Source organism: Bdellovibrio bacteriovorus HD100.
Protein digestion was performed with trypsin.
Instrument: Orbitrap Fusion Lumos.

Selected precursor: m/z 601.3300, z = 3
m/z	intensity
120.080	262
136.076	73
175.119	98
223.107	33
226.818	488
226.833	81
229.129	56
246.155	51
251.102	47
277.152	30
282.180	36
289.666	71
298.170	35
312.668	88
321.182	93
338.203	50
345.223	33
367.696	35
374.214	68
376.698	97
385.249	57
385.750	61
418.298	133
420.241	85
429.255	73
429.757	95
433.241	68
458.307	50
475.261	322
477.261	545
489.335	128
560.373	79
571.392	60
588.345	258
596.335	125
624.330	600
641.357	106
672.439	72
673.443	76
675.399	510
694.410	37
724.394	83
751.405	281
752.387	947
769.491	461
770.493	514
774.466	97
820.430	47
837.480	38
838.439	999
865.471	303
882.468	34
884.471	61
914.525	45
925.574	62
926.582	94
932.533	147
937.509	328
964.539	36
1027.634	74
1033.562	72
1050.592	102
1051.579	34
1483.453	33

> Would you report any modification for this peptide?
Yes, report a TMTpro tag on the N-terminus.

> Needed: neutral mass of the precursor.
The calculation (m/z − 1.00728) × 3 returns 1800.968 Da.

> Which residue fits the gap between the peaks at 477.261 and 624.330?
A gap of 147.069 fits phenylalanine (F), residue mass 147.068.

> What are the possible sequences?
- (tmtpro)-DGFQLVSYLTQAR (99%)

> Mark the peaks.
m/z 838.44: y7
m/z 752.39: b4
m/z 624.33: b3
m/z 477.26: b2
m/z 937.51: y8
m/z 475.26: y4
m/z 865.47: b5
m/z 751.41: y6
m/z 120.08: Imm-F
m/z 588.35: y5
m/z 596.34: a3
m/z 1050.59: y9
m/z 175.12: y1
m/z 420.24: b1
m/z 724.39: a4
m/z 136.08: Imm-Y
m/z 1033.56: b7-H2O
m/z 374.21: y3
m/z 229.13: y2-NH3
m/z 246.16: y2
m/z 251.10: SY internal
m/z 820.43: y7-H2O
m/z 837.48: a5
m/z 964.54: b6
m/z 367.70: y6-NH3²⁺
m/z 1051.58: b7
m/z 223.11: SY-CO internal
m/z 277.15: YL internal
Probably mixed in: (tmtpro)-LAADVTGVPTLLVAR, charge 3, m/z 600.70; its peaks: y3 345.22, y4 458.31, b2 489.34, b3 560.37, y5 571.39, y6 672.44, b4 675.40, y7 769.49, b5 774.47, y9 925.57, b7 932.53